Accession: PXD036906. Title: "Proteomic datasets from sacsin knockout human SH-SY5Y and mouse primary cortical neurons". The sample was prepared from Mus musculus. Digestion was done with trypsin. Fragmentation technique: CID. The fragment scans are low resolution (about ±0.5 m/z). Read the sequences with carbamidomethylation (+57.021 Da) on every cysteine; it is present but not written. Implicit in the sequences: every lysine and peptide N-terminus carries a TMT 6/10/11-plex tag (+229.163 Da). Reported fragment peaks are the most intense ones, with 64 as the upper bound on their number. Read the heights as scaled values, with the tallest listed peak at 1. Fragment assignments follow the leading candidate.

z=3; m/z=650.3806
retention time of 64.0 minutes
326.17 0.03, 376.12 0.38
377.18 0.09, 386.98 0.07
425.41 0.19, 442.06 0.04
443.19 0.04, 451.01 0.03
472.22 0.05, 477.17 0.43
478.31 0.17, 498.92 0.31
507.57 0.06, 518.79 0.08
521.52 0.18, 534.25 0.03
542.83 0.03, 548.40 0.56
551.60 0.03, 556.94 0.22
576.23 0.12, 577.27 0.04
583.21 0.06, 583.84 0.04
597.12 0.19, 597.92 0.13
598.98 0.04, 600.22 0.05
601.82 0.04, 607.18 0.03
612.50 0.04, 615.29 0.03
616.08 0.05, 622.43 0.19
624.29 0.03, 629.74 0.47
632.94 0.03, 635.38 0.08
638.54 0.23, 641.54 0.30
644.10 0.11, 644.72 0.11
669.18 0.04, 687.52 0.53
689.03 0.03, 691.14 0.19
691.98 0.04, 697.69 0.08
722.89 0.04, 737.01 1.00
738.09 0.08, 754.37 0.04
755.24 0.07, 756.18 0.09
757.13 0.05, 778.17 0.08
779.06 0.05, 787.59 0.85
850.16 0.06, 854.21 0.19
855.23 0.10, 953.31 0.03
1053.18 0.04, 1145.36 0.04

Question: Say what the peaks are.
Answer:
- y1+, 376.12
- y2+, 477.17
- y3+, 576.23
- y4+, 691.14
- y5+, 854.21
- y8++, 600.22
- b2+, 443.19
- b4++, 326.17
- b6++, 425.41
- b7++, 498.92
- b8++, 548.40
- b9++, 629.74
- b10++, 687.52
- b11++, 737.01
- b12++, 787.59
- y1+ isotope, 377.18
- y2+ isotope, 478.31
- y3+ isotope, 577.27
- y4+ isotope, 691.98
- y5+ isotope, 855.23

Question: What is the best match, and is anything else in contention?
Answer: NVHAVVFVYDVTK
Confidence: secure, 99%

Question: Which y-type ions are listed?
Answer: y1, y2, y3, y4, y5 and y8.

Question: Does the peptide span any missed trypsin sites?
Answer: No missed cleavages.

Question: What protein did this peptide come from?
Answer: Ras-related protein Rab-33A (Rab33a, P97950), residues 109 to 121.